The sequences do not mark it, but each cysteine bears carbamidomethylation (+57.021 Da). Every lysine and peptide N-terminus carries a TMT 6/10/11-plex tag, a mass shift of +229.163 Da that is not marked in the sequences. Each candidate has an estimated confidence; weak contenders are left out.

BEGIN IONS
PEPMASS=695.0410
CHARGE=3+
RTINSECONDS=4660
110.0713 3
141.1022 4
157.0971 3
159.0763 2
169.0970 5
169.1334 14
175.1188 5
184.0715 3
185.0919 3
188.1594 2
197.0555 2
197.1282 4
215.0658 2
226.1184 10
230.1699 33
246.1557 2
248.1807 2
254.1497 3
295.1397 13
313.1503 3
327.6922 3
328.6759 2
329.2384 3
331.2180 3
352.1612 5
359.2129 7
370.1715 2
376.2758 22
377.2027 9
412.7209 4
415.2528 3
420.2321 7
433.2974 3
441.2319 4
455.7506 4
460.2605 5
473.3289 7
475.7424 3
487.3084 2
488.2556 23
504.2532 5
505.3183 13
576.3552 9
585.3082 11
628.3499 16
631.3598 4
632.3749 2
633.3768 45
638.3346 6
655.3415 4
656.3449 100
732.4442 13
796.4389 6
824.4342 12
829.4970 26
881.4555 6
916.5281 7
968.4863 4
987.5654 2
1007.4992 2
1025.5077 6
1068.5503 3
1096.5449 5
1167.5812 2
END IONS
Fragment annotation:
- 376.28: y1 +K
- 505.32: y2 +E
- 576.36: y3 +A
- 633.38: y4 +G
- 732.44: y5 +V
- 829.50: y6 +P
- 415.25: y6^2+
- 916.53: y7 +S
- 987.57: y8 +A
- 359.21: b1 +E
- 488.26: b2 +E
- 585.31: b3 +P
- 656.34: b4 +A
- 824.43: b6 +PA
- 881.46: b7 +G
- 968.49: b8 +S
- 1025.51: b9 +G
- 1096.54: b10 +A
- 1167.58: b11 +A
- 487.31: y2-H2O
- 638.33: b4-H2O
- 1007.50: b9-H2O
- 331.22: a1
- 460.26: a2
- 628.35: a4
- 796.44: a6
- 1068.55: a10
- 141.10: int(PA-CO)
- 157.10: int(VG)
- 159.08: int(AS)
- 169.10: int(PA)
- 169.13: int(PV-CO)
- 185.09: int(SP)
- 197.13: int(PV)
- 226.12: int(PAG)
- 254.15: int(PVG)
- 313.15: int(PAGS)
- 370.17: int(PAGSG)
- 230.17: cleaved tag
Sequence: EEPAPAGSGAASPVGAEK - 99%
Modified residues: only the fixed ones
Formula: C84[13C]8H149N21[15N]2O31
Share of listed intensity explained: 81%
Bond coverage: 16 of 17
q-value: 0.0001
Protein match: Myristoylated alanine-rich C-kinase substrate (MARCKS, A0A4X1V961)
Taxon: Sus scrofa
Neutral mass: 2082.101 Da

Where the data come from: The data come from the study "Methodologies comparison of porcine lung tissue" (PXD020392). Taxon: Sus scrofa domesticus. Protease used: trypsin. Run on Orbitrap Fusion Lumos, fragmented with HCD.